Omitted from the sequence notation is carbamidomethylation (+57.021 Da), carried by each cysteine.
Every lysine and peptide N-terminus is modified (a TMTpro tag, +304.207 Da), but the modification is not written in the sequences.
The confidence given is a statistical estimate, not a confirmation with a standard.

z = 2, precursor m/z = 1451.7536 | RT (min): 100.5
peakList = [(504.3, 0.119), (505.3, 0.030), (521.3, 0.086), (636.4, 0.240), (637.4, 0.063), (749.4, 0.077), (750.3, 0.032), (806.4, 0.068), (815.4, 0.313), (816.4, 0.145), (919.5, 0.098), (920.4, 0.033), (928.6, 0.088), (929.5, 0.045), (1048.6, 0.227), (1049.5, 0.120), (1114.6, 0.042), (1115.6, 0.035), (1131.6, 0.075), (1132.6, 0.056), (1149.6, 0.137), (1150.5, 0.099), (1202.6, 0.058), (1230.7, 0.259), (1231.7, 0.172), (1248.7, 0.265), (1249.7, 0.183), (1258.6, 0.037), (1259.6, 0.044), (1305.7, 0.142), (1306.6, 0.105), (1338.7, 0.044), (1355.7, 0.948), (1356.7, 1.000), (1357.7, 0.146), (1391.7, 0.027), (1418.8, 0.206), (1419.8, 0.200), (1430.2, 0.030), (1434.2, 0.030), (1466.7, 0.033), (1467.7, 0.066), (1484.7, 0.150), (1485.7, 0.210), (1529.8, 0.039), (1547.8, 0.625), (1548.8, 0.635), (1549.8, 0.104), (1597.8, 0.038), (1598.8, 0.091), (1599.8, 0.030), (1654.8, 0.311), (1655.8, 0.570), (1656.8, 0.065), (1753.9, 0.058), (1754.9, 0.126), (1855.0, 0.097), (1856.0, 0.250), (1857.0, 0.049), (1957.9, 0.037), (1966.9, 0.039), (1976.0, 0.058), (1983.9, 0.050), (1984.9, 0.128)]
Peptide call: TDDIGLETVGLEPGSWLPVDESLR
Probability: 0.99
Not ruled out: none in contention
Mods: only the fixed ones; Formula: C122[13C]7H205N29[15N]2O44; Calculated mass: 2901.4932 Da; Mass error: -0.2 ppm; Explained intensity: 79%; Bonds covered: 16 of 23; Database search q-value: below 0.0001; Source protein: PF00070 family, FAD-dependent NAD(P)-disulfide oxidoreductase (KY5_7475, A0A291QM00); Species: Streptomyces formicae
Peak assignments: 1356.7: y12 M+1, 1355.7: y12, 1548.8: b12 M+1, 1547.8: b12, 815.4: y7, 1654.8: y15, 1248.7: b9, 1230.7: b9-H2O, 636.4: b3, 1048.6: b7, 1418.8: b11, 1419.8: b11 M+1, 1249.7: b9 M+1, 1231.7: b9-H2O M+1, 1484.7: y13, 816.4: y7 M+1, 1305.7: b10, 1149.6: b8, 1049.5: b7 M+1, 504.3: y4, 1306.6: b10 M+1, 1150.5: b8 M+1, 919.5: b6, 1855.0: y17, 928.6: y8, 521.3: b2, 749.4: b4, 1131.6: b8-H2O, 806.4: b5, 1467.7: y13-NH3, 637.4: b3 M+1, 1753.9: y16, 1983.9: y18, 929.5: y8 M+1, 1338.7: y12-NH3, 1114.6: y9, 1529.8: b12-H2O, 1966.9: y18-NH3, 1597.8: y14, 1258.6: y11, 1957.9: b16-NH3, 1115.6: y9 M+1, 1466.7: y13-H2O, 920.4: b6 M+1, 750.3: b4 M+1, 505.3: y4 M+1

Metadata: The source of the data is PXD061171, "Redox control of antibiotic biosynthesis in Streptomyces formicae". The biological material was derived from Streptomyces formicae. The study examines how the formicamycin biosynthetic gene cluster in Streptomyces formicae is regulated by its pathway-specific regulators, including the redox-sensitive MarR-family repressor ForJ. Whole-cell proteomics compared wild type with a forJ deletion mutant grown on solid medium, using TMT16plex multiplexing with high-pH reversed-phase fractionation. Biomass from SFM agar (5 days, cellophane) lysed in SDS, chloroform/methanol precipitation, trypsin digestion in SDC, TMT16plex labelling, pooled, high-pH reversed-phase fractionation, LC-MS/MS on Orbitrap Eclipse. Conditions of this sample: material: whole-cell biomass; medium: SFM agar; time: 5 days growth. Digestion: trypsin. Peptides were fragmented with CID and the spectra were recorded on Orbitrap Eclipse. Low-resolution MS/MS; allow 0.5 m/z on fragment masses.